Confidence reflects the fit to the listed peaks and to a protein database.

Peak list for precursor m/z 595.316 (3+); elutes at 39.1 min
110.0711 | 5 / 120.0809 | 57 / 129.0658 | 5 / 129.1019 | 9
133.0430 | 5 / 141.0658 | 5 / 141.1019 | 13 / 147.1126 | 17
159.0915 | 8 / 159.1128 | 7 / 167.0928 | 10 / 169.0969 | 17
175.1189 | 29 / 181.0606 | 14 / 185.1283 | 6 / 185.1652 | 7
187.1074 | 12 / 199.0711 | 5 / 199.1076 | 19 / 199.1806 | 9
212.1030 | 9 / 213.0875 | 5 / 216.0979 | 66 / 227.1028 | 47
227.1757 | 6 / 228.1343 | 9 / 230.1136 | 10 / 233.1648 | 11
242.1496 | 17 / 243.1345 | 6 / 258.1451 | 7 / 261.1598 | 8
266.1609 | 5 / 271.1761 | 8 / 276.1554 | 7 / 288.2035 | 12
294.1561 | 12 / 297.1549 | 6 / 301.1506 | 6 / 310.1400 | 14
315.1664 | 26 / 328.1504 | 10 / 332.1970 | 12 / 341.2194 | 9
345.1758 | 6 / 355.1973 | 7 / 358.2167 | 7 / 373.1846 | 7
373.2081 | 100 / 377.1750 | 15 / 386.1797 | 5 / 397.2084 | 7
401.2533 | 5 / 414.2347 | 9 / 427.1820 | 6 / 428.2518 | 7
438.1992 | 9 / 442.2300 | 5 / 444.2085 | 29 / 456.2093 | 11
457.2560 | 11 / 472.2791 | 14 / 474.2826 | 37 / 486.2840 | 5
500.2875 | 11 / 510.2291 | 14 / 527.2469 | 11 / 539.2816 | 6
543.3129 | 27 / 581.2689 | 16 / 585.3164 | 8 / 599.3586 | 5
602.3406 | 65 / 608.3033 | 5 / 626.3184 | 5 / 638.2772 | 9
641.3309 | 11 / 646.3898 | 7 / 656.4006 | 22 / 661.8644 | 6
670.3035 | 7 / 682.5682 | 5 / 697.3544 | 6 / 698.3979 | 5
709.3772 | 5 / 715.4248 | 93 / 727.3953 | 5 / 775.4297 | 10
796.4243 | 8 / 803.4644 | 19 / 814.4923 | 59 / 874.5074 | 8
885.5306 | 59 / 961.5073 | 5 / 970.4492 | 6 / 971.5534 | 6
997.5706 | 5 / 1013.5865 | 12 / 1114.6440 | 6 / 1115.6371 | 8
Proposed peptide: SQVEPETQAVIQWIR
Certainty: 0.99
Share of listed intensity explained: 44% | Cleavages seen: 12 of 14 | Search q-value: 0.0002 | Precursor neutral mass: 1782.926 Da | Order not shown by the fragments: S1-Q2, P5-E6
Ions assigned:
mz,ion
159.0915,imm W
175.1189,y1
199.0711,b2-NH3
216.0979,b2
271.1761,y2-NH3
288.2035,y2
297.1549,b3-H2O
301.1506,internal-TQA
310.1400,internal-PET-H2O
315.1664,b3
328.1504,internal-PET
341.2194,internal-VIQ
358.2167,y5 2+
427.1820,b4-NH3
444.2085,b4
456.2093,internal-PETQ
457.2560,y3-NH3
474.2826,y3
527.2469,internal-PETQA
585.3164,y4-NH3
602.3406,y4
626.3184,internal-PETQAV
661.8644,y11-H2O 2+
670.3035,b6
698.3979,y5-NH3
715.4248,y5
814.4923,y6
885.5306,y7
970.4492,b9
1013.5865,y8
1114.6440,y9
Further peaks fit a co-eluting peptide: VSVQLEASPAFLAVPEK [z=3] - y1 147.1126, b2 187.1074, y2 276.1554, y3 373.2081, b4 414.2347, y4 472.2791, y5 543.3129, y6 656.4006, b7 727.3953, y7 803.4644, y8 874.5074, y9 971.5534

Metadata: Proteolysis: trypsin. Spectrometer: Q Exactive.